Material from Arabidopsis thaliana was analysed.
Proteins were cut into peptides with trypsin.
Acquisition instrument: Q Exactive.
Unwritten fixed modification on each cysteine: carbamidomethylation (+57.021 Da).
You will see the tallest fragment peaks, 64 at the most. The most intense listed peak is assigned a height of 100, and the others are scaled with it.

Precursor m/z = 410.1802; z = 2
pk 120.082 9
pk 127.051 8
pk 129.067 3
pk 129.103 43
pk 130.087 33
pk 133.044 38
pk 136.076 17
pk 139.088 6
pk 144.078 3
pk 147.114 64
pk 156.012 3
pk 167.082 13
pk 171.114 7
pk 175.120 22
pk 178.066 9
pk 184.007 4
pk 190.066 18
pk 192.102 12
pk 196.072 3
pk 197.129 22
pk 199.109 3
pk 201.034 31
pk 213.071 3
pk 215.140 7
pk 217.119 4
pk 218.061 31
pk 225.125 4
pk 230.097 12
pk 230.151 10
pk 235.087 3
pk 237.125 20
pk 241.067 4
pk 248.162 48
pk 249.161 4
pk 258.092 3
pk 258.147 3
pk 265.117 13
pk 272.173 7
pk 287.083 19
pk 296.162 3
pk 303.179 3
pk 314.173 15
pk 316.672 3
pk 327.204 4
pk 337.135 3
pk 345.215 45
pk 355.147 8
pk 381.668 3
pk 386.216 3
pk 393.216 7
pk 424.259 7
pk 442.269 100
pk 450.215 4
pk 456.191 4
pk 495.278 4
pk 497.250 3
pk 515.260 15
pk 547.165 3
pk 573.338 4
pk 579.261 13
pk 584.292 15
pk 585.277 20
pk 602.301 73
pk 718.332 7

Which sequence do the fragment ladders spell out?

A neutral mass of 818.346 Da follows from the precursor at m/z 410.1802 with charge 2+.

y series from the C-terminal end, starting value H2O + H+ (19.018):
y1 147.114: +128.096 = K
y2 248.162: +101.048 = T
y3 345.215: +97.053 = P
y4 442.269: +97.054 = P
y5 602.301: +160.032 = C(+57.02)
From the final y ion to the full peptide (MH+): 217.05 = possibly C(+57.02) + G (order not shown)

Together the steps give {217.05}CPPTK, with each open stretch written as its mass.

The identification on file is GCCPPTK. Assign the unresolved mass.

The gap of 217.05 is GC(cam), calculated 217.052.
The peptide's calculated mass is 818.341 Da.

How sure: 99%
Fragment annotation:
y1 147.114
y2 248.162
y3 345.215
y4 442.269
y5 602.301
y6^2+ 381.668
b2 218.061
y1-H2O 129.103
y1-NH3 130.087
y2-H2O 230.151
y3-H2O 327.204
y4-H2O 424.259
y5-H2O 584.292
y5-NH3 585.277
a2 190.066
internal PT-CO 171.114
internal PT 199.109
internal CP-CO 230.097
internal CP 258.092
internal PPT 296.162
internal CPP 355.147
internal CPPT 456.191
imm(C(cam)) 133.044